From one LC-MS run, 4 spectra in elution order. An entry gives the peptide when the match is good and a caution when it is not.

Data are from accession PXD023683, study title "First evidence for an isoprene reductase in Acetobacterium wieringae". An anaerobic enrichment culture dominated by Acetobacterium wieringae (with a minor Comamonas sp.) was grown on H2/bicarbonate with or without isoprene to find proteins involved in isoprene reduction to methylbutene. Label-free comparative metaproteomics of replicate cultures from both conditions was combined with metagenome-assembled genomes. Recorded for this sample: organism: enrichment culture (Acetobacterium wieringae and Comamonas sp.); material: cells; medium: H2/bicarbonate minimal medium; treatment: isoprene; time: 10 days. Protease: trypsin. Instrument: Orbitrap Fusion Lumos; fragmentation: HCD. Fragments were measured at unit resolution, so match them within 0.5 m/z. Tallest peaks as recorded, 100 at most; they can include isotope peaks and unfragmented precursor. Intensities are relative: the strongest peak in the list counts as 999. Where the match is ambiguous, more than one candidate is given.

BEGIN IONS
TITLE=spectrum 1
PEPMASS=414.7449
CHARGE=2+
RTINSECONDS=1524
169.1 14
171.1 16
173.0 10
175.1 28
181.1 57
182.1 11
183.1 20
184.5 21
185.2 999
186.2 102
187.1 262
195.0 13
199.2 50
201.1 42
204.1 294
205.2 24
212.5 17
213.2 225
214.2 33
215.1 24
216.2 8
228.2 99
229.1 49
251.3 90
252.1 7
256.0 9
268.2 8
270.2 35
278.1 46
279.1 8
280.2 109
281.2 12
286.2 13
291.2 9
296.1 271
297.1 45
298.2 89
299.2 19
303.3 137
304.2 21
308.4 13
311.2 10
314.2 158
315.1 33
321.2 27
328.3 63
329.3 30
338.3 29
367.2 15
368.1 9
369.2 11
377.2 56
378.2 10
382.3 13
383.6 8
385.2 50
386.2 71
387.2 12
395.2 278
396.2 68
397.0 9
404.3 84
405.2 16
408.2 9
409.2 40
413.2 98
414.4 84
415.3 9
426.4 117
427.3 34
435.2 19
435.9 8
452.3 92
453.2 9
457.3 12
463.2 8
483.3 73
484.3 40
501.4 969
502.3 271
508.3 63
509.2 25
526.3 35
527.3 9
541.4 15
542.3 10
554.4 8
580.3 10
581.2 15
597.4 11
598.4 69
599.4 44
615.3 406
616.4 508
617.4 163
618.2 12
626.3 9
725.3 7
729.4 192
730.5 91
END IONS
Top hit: VIDPTVKG
Match confidence: 98%
Also possible: n/a
Molecular formula: C37H65N9O12 | Theoretical neutral mass: 827.4753 Da | Share of listed intensity explained: 59% | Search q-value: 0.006
Peak annotations: 185.2 -> a_2 | 187.1 -> y_2-NH3 | 204.1 -> y_2 | 213.2 -> b_2 | 251.3 -> y_5++ | 303.3 -> y_3 | 328.3 -> b_3 | 386.2 -> y_4-H2O | 404.3 -> y_4 | 405.2 -> y_4 13C | 483.3 -> y_5-H2O | 501.4 -> y_5 | 502.3 -> y_5 13C | 508.3 -> b_5-H2O | 509.2 -> b_5-H2O 13C | 526.3 -> b_5 | 527.3 -> b_5 13C | 598.4 -> y_6-H2O | 616.4 -> y_6 | 617.4 -> y_6 13C | 729.4 -> y_7 | 730.5 -> y_7 13C

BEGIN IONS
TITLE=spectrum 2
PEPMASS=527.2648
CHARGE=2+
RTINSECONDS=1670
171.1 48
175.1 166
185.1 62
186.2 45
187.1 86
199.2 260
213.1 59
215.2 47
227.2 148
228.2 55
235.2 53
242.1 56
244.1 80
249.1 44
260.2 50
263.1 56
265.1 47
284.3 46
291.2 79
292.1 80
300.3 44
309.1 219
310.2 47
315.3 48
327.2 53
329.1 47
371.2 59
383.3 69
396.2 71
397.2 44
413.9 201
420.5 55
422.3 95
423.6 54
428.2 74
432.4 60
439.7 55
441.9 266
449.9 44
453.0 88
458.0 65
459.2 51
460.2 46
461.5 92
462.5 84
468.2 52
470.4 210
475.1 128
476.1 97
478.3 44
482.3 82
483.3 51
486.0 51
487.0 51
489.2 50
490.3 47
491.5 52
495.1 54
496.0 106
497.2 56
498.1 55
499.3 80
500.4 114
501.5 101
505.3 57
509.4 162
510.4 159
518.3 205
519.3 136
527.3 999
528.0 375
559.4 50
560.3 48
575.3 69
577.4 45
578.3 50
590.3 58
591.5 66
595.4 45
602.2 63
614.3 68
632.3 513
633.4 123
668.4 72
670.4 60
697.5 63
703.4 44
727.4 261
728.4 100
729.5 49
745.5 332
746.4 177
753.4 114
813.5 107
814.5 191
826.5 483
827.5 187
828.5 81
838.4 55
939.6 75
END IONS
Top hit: NGHLGVWDR
Match confidence: 99%
Also possible: n/a
Molecular formula: C46H68N16O13 | Theoretical neutral mass: 1052.5152 Da | Share of listed intensity explained: 23% | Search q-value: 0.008
Peak annotations: 175.1 -> y_1 | 291.2 -> b_3-H2O | 292.1 -> b_3-NH3 | 309.1 -> b_3 | 422.3 -> b_4 | 441.9 -> y_7++ | 470.4 -> y_8++ | 518.3 -> precursor-H2O++ | 575.3 -> y_4 | 578.3 -> b_6 | 632.3 -> y_5 | 633.4 -> y_5 13C | 745.5 -> y_6 | 939.6 -> y_8

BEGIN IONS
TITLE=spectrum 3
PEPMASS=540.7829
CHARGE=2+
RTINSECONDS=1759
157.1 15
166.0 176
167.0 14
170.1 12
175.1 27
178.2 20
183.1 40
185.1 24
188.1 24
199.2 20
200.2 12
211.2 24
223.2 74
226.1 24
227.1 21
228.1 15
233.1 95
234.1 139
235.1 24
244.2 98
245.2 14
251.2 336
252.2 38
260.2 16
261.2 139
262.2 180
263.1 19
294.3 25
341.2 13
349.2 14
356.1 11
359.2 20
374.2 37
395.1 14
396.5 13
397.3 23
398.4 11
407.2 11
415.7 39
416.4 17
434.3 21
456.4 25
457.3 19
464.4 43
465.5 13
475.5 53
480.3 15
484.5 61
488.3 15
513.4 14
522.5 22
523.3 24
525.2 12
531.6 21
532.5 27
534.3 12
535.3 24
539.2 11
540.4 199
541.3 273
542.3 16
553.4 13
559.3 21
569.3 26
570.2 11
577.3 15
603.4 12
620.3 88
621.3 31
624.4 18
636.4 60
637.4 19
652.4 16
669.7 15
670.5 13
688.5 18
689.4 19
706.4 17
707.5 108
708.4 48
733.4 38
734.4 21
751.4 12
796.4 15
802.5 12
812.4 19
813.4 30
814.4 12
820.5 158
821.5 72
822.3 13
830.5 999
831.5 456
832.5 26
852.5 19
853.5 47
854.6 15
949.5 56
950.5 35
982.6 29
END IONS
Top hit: IHPIWGDSR
Match confidence: 98%
Also possible: n/a
Molecular formula: C49H73N15O13 | Theoretical neutral mass: 1079.5512 Da | Share of listed intensity explained: 51% | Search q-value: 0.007
Peak annotations: 175.1 -> y_1 | 223.2 -> a_2 | 233.1 -> b_2-H2O | 234.1 -> b_2-NH3 | 244.2 -> y_2-H2O | 251.2 -> b_2 | 262.2 -> y_2 | 434.3 -> y_4 | 484.5 -> y_8++ | 620.3 -> y_5 | 621.3 -> y_5 13C | 733.4 -> y_6 | 734.4 -> y_6 13C | 813.4 -> y_7-NH3 | 814.4 -> y_7-NH3 13C | 830.5 -> y_7 | 831.5 -> y_7 13C | 949.5 -> y_8-H2O

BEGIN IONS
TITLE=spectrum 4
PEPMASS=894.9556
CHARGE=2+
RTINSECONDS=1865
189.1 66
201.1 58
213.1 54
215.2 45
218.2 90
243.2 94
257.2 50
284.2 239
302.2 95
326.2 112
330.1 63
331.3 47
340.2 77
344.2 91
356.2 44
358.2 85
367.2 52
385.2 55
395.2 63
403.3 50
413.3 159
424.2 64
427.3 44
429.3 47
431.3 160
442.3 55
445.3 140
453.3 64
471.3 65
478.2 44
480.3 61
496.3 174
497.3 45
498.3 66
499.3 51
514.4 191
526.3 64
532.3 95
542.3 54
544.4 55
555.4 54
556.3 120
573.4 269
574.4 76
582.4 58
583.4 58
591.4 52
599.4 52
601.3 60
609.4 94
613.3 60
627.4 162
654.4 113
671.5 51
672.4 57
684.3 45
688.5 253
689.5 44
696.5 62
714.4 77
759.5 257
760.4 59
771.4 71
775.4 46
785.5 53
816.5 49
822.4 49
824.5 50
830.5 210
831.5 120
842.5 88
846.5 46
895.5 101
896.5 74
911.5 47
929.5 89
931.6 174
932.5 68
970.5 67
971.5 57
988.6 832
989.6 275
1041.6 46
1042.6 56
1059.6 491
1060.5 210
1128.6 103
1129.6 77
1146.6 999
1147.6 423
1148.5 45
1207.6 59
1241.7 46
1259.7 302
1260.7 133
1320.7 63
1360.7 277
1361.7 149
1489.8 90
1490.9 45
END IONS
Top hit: unidentified